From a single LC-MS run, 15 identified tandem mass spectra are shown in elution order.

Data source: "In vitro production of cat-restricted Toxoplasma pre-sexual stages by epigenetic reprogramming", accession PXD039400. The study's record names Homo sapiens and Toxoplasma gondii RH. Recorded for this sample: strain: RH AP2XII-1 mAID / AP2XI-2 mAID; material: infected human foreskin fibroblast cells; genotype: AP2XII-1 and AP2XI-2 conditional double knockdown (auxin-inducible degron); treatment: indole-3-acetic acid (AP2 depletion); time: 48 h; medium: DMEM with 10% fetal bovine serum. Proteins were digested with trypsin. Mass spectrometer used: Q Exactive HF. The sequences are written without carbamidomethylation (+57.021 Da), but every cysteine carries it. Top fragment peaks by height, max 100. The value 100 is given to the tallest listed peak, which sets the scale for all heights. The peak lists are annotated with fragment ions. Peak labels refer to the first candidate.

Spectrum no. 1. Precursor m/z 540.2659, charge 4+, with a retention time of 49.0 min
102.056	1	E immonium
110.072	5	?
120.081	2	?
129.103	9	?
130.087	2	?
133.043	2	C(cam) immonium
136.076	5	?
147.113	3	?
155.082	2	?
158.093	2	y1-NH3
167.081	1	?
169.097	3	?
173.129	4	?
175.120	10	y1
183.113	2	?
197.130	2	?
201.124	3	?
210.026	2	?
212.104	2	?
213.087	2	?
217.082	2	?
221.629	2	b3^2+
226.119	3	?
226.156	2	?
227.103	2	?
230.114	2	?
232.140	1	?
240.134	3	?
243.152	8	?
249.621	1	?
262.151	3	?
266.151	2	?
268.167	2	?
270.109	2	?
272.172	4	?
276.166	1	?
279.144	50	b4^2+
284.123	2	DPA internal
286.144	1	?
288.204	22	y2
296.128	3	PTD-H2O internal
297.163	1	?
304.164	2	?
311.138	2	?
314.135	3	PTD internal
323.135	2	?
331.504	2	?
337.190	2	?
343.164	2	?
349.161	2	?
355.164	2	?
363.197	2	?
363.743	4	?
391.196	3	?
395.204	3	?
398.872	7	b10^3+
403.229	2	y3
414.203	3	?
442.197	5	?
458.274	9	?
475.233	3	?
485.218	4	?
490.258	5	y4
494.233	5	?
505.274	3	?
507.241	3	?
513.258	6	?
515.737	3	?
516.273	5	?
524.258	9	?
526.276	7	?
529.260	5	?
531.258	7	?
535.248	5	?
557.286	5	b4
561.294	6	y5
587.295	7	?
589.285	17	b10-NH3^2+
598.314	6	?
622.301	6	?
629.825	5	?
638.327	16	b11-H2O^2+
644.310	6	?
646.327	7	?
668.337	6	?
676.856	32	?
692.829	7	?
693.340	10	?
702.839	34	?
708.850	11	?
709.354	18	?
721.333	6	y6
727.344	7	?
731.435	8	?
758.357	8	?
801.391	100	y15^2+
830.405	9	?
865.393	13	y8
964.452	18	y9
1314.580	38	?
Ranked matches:
1. RREDPARPTDVGSCASDLR, probability 99%
PTMs: only the fixed ones | Theoretical neutral mass: 2157.0345 Da | Mass error: -0.0 ppm | Taxon: Toxoplasma gondii

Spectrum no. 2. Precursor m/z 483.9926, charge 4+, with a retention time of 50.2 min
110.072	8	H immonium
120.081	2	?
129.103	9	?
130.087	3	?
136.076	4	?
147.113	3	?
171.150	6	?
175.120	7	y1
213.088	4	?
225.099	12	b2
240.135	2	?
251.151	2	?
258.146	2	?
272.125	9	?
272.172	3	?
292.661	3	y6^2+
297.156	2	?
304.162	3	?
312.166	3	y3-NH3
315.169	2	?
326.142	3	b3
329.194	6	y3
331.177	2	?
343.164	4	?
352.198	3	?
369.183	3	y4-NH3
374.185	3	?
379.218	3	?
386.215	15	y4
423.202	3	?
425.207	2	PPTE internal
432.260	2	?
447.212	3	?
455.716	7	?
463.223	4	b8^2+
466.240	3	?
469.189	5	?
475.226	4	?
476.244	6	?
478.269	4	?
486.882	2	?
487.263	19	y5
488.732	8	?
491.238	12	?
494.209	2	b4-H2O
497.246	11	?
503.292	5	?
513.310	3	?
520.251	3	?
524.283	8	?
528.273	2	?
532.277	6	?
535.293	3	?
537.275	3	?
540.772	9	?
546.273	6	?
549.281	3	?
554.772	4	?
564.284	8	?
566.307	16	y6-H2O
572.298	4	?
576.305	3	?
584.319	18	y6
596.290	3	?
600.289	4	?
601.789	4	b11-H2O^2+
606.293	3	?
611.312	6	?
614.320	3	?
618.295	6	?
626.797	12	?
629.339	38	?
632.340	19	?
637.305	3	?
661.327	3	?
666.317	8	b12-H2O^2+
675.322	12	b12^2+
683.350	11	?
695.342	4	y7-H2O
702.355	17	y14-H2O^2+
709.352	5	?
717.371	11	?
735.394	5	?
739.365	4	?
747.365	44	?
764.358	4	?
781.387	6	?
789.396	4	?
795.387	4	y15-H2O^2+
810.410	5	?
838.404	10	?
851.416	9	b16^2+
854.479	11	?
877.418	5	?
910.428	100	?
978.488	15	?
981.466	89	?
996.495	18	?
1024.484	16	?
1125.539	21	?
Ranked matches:
1. SHTWGAERPPTEPTGPGR, probability 90%
PTMs: none | Theoretical neutral mass: 1931.9238 Da | Mass error: +9.0 ppm

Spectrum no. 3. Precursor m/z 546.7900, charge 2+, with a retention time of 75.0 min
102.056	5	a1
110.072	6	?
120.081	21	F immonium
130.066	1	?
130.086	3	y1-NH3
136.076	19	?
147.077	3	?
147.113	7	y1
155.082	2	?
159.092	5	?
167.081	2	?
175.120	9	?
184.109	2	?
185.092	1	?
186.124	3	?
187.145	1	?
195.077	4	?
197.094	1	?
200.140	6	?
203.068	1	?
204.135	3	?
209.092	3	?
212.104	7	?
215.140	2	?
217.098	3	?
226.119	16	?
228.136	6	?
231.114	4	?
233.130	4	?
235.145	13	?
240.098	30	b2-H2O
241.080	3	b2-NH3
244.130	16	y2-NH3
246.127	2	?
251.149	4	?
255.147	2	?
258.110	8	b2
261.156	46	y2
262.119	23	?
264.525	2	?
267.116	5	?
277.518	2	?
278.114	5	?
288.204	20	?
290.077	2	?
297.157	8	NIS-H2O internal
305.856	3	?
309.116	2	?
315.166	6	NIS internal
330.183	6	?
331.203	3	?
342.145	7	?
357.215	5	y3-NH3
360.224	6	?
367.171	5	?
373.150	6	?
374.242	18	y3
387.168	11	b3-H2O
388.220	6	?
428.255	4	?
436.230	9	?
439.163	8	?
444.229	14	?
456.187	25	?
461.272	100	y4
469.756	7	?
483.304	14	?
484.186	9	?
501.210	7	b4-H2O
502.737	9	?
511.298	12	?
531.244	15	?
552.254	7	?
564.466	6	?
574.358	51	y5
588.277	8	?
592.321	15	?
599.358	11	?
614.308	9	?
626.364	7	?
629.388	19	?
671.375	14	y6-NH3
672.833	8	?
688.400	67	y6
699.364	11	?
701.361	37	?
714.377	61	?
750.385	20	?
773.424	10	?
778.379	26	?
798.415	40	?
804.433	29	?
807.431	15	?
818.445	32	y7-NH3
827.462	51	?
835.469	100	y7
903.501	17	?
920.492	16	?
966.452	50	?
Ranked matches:
1. EQFNISLNK, probability 99%
PTMs: none | Theoretical neutral mass: 1091.5611 Da | Mass error: +4.0 ppm | Taxon: Toxoplasma gondii

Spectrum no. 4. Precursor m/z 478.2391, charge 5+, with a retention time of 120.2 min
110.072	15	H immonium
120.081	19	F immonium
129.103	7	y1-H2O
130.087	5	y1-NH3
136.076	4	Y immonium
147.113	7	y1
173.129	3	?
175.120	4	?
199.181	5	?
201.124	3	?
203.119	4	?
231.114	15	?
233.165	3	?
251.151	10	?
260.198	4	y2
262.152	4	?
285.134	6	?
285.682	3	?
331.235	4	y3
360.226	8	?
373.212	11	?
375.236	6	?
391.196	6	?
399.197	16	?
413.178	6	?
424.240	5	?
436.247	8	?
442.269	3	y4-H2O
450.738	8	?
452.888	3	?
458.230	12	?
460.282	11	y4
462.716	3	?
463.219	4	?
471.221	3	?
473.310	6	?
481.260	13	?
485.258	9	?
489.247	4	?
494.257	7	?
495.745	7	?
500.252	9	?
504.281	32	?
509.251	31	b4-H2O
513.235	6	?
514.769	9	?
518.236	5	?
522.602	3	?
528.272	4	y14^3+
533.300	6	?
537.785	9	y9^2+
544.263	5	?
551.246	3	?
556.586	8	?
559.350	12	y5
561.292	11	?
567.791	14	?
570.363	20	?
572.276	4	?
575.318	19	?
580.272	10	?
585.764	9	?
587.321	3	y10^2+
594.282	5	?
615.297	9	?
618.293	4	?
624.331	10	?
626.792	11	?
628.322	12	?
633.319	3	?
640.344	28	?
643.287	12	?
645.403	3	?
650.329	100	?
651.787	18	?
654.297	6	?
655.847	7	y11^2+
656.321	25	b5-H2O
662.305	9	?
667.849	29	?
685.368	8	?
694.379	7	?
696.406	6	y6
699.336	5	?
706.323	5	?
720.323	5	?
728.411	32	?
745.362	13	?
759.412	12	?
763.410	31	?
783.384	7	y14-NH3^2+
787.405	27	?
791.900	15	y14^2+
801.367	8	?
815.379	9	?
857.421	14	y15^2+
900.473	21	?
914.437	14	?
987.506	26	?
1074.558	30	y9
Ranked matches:
1. EFIHFMGNTHVYTNHVEALK, probability 99%
PTMs: none | Theoretical neutral mass: 2386.1528 Da | Mass error: +2.6 ppm | Taxon: Toxoplasma gondii

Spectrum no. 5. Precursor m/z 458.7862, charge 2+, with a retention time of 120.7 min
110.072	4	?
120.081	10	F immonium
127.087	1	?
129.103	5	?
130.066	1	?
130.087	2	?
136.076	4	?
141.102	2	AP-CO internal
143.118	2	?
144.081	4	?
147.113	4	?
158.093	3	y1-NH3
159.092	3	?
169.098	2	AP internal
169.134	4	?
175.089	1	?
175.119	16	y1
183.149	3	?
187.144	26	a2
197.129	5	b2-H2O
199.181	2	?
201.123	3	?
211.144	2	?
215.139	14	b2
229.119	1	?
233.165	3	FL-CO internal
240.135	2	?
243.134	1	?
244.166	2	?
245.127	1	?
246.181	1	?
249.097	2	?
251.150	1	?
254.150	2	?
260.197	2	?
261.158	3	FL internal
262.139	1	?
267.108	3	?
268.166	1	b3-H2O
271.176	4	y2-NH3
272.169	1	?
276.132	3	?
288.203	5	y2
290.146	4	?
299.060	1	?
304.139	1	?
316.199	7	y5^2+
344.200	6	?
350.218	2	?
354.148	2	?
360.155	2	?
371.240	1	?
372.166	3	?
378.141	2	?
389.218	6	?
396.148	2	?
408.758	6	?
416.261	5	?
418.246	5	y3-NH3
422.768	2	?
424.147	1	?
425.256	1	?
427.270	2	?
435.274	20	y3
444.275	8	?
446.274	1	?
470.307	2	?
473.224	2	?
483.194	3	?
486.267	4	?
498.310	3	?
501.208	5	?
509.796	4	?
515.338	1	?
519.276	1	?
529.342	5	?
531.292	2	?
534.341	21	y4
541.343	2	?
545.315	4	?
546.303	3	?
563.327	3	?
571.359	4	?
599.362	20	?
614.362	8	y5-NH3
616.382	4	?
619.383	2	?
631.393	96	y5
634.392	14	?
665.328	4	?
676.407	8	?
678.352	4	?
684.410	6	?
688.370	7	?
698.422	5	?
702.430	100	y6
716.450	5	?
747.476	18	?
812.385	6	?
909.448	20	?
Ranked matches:
1. TLAPVFLR, probability 99%
PTMs: none | Theoretical neutral mass: 915.5542 Da | Mass error: +4.0 ppm

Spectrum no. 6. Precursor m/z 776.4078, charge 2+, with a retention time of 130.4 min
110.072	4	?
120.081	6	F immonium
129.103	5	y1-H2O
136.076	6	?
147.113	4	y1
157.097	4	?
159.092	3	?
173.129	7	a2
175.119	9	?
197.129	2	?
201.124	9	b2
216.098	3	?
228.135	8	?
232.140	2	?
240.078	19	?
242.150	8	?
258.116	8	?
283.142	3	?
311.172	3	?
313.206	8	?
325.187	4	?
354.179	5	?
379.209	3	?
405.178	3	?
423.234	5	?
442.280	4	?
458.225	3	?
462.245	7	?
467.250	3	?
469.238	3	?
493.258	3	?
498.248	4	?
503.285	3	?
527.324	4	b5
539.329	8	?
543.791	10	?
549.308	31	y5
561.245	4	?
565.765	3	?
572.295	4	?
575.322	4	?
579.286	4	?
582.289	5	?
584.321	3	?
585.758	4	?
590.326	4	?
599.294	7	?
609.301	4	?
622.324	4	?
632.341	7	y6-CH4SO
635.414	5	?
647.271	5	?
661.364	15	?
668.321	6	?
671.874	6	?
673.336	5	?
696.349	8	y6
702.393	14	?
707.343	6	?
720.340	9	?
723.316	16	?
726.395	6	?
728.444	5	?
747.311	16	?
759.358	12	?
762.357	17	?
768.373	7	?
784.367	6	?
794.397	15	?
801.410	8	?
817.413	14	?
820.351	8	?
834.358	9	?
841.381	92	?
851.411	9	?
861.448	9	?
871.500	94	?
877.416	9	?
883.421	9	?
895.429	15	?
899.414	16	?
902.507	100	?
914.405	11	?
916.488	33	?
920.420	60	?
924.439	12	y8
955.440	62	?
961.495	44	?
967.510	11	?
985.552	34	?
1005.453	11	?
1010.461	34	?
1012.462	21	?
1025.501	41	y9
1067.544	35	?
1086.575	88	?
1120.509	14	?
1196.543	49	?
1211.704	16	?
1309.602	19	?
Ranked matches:
1. TVVNLTEVM[+15.9949]PSFAK, probability 90%
PTMs: oxidation on M9 | Theoretical neutral mass: 1550.8014 Da | Mass error: -0.2 ppm

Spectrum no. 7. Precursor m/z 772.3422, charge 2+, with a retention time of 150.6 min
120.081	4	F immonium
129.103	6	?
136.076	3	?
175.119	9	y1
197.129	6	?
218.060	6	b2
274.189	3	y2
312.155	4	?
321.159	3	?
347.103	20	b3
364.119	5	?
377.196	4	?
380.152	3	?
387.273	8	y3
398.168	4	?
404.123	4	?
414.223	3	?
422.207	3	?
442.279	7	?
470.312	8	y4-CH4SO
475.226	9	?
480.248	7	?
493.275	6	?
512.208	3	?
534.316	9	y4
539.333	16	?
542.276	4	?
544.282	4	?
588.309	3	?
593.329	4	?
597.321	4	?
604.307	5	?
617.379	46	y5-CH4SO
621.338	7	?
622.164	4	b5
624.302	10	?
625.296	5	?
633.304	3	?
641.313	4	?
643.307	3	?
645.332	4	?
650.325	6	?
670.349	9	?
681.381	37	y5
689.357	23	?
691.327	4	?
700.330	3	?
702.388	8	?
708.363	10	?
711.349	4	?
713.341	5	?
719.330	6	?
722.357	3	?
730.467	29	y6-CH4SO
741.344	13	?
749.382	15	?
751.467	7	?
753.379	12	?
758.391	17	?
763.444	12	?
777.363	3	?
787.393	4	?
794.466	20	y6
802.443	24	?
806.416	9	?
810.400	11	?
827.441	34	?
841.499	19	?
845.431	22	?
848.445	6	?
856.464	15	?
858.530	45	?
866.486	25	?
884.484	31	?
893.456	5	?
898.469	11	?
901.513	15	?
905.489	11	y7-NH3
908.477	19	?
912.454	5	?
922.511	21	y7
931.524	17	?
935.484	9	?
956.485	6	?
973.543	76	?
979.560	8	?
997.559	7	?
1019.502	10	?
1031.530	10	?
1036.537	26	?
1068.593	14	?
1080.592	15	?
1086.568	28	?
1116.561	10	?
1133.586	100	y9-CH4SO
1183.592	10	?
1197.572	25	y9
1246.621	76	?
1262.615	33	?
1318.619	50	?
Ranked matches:
1. CGECDQIFM[+15.9949]LVR, probability 90%
PTMs: oxidation on M9 | Theoretical neutral mass: 1542.6629 Da | Mass error: +4.5 ppm | Taxon: Toxoplasma gondii
Probable second peptide in the scan: KIDGQQTIIACIESHQFQAK (3+), giving y4 493.275, y5 621.338, y7 845.431, b8 884.484, y11 1318.619

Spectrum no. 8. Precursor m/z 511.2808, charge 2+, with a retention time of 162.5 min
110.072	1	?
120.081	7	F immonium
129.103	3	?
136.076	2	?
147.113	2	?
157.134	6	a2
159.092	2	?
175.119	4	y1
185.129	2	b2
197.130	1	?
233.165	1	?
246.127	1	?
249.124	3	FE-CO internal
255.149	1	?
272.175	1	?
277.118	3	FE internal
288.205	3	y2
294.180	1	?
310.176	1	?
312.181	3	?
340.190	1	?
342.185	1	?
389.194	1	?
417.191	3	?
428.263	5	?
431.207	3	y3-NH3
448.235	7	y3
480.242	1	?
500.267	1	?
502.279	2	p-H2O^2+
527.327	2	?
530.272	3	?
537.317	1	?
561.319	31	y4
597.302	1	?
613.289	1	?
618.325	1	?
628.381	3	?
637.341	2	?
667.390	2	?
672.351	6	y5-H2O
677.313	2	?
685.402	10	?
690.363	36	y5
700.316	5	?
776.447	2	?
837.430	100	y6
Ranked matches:
1. AIFEICLR, probability 99%
PTMs: only the fixed ones | Theoretical neutral mass: 1020.5426 Da | Mass error: +4.3 ppm | Taxon: Toxoplasma gondii

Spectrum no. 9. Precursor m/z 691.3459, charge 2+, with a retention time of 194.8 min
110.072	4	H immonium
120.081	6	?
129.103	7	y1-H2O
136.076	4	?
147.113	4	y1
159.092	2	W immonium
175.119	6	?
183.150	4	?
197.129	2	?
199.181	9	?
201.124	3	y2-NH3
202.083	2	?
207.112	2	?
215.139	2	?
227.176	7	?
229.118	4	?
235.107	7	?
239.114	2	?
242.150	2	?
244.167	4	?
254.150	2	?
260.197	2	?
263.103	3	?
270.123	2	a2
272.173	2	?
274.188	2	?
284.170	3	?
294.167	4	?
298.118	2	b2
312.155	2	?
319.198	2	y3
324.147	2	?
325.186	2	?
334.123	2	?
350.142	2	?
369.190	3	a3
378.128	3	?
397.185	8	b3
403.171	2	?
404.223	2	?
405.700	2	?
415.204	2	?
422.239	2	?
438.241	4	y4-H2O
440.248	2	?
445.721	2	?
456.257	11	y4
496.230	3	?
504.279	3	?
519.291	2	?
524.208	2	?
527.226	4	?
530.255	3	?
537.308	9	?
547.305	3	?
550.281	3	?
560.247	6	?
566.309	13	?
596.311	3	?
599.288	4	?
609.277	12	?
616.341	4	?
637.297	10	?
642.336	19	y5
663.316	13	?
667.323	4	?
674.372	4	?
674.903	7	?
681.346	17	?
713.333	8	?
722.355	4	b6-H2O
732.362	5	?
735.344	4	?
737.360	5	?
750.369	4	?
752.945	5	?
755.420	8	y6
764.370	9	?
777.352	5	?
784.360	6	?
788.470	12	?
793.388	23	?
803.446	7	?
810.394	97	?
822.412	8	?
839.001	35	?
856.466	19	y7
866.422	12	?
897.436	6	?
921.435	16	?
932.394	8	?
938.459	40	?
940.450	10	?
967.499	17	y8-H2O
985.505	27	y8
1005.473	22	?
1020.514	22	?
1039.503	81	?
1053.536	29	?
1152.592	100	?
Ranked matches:
1. [-17.0265]-QWVETIWHTAK, probability 90%
PTMs: cyclisation to pyroglutamate on the N-terminus | Theoretical neutral mass: 1380.6826 Da | Mass error: -3.9 ppm | Taxon: Toxoplasma gondii

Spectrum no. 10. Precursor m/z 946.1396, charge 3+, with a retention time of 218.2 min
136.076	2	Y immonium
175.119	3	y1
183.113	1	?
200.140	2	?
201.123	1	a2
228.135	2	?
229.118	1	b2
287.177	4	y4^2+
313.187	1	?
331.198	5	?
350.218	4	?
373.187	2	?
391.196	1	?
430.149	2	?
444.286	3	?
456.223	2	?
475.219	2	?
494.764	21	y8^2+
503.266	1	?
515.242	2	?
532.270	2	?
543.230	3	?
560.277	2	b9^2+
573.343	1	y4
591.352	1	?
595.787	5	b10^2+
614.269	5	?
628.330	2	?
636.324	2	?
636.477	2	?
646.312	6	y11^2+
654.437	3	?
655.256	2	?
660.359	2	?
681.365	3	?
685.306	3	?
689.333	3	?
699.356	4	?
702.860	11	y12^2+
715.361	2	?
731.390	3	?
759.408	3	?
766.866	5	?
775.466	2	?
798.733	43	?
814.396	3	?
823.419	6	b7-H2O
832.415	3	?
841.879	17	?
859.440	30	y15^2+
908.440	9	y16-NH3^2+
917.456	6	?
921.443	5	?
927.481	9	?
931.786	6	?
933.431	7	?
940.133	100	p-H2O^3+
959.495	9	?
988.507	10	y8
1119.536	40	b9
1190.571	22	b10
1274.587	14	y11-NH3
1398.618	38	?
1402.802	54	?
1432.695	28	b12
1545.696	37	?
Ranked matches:
1. EVVDRELYDALEISTDATQDEIRR, probability 90%
PTMs: none | Theoretical neutral mass: 2835.3886 Da | Mass error: +2.9 ppm | Taxon: Toxoplasma gondii

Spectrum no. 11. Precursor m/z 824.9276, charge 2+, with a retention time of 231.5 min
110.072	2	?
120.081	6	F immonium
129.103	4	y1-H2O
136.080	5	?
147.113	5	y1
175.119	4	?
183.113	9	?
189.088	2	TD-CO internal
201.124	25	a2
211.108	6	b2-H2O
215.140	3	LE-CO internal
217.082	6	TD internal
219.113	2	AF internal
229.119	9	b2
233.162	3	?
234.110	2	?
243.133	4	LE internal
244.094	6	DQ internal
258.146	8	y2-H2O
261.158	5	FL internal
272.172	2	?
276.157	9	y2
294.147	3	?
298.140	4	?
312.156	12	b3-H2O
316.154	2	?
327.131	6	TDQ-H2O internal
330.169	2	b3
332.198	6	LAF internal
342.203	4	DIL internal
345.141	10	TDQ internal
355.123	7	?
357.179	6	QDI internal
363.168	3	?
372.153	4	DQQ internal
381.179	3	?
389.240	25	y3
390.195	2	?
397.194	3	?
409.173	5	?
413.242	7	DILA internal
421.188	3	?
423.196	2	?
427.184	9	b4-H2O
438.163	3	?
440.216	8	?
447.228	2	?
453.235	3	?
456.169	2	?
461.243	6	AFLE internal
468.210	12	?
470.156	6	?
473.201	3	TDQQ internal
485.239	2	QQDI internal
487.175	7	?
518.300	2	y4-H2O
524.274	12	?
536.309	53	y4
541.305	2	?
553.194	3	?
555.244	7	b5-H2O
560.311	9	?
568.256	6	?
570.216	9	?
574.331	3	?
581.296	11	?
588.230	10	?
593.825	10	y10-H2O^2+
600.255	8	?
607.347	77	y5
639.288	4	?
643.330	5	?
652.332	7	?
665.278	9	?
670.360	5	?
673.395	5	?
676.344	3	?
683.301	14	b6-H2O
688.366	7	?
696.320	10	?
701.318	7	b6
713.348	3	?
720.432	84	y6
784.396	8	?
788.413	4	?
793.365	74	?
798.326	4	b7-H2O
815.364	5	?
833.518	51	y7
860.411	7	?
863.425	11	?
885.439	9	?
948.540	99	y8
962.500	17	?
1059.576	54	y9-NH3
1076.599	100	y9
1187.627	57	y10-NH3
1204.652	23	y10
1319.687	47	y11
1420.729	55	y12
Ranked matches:
1. EVTDQQDILAFLEK, probability 99%
PTMs: none | Theoretical neutral mass: 1647.8356 Da | Mass error: +3.1 ppm | Taxon: Toxoplasma gondii

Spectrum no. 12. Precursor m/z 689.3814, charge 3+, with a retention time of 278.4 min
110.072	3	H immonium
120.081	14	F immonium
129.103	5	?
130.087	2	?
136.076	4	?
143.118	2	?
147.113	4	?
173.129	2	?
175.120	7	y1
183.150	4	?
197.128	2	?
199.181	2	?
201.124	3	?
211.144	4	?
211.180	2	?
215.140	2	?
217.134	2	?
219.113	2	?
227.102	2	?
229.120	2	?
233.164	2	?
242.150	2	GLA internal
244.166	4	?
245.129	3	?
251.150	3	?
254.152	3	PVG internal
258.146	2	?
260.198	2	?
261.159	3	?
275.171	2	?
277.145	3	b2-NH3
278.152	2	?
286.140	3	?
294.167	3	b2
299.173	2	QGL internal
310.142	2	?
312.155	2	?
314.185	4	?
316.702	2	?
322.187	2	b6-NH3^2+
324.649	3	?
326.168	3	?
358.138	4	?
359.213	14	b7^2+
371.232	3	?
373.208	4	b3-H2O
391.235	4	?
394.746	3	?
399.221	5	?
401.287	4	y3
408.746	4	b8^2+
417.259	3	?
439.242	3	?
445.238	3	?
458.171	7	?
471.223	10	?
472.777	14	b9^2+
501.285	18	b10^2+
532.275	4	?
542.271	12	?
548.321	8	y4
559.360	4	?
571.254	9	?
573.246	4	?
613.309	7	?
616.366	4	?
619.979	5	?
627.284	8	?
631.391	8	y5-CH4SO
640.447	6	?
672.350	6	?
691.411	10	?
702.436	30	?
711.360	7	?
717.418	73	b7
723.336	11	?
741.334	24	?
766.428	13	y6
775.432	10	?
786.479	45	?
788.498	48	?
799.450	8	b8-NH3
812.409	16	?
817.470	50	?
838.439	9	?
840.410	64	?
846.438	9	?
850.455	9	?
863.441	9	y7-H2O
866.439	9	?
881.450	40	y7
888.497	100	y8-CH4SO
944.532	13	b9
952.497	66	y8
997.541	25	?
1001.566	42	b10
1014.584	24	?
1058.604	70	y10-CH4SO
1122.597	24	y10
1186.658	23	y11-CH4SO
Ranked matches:
1. HRPVGLGVQGLADAFM[+15.9949]LLR, probability 99%
PTMs: oxidation on M16 | Theoretical neutral mass: 2065.1255 Da | Mass error: -1.5 ppm | Taxon: Toxoplasma gondii

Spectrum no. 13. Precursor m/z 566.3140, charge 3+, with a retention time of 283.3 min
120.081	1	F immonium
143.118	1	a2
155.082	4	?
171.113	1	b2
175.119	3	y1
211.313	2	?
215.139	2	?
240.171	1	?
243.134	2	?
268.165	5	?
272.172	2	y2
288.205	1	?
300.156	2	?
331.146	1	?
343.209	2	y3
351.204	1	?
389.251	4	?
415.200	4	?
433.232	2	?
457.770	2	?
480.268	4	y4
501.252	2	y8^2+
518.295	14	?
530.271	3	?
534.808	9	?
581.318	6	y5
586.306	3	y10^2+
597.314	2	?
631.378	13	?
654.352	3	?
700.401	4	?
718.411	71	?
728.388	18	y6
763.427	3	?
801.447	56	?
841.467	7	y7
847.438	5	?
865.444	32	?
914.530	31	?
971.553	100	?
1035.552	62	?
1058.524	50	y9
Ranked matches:
1. LGLELIGCIFTHAPR, probability 99%
PTMs: only the fixed ones | Theoretical neutral mass: 1695.9130 Da | Mass error: +4.2 ppm | Taxon: Toxoplasma gondii

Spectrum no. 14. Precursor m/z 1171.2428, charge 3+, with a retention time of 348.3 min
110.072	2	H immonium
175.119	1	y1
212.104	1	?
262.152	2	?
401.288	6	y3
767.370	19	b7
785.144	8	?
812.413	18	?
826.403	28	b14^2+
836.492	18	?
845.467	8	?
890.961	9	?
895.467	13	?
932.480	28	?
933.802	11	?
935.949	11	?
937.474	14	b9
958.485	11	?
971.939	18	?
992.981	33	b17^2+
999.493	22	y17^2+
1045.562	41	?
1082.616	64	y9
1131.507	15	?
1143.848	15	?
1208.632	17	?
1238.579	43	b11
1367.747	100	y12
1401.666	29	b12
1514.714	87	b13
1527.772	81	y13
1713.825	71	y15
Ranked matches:
1. ERPTPADGIWDYLHFADCPSTPELVQDLIR, probability 90%
PTMs: only the fixed ones | Theoretical neutral mass: 3510.6878 Da | Mass error: +5.3 ppm | Taxon: Toxoplasma gondii

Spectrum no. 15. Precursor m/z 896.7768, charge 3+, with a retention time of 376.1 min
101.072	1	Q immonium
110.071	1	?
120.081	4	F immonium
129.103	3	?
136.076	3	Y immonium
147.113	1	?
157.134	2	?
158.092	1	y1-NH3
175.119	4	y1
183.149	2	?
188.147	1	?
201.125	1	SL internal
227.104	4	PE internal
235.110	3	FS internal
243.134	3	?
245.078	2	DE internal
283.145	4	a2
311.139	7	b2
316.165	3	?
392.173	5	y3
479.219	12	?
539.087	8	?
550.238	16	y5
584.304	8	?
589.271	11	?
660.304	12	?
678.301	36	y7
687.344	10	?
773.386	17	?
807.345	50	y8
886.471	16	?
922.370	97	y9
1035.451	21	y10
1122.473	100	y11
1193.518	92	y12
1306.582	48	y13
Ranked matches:
1. YFSVLPESFQALLASLDEGAASGCR, probability 90%
PTMs: only the fixed ones | Theoretical neutral mass: 2687.2901 Da | Mass error: +6.9 ppm | Taxon: Toxoplasma gondii